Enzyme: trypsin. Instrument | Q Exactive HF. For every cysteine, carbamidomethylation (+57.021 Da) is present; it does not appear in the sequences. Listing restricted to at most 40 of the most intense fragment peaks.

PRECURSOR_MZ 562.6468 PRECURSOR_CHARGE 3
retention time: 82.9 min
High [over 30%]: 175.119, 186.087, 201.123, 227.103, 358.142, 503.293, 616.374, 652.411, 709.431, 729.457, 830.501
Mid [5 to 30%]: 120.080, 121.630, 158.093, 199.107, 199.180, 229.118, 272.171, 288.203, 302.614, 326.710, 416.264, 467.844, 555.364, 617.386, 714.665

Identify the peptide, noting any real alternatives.
ANVTPEMLTLLSQLR
P(correct): 0.99

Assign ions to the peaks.
158.093 is a2; 175.119 is y1; 186.087 is b2; 199.107 is internal TP; 201.123 is internal VT; 227.103 is internal PE; 288.203 is y2; 358.142 is internal PEM; 416.264 is y3; 503.293 is y4; 616.374 is y5; 729.457 is y6; 830.501 is y7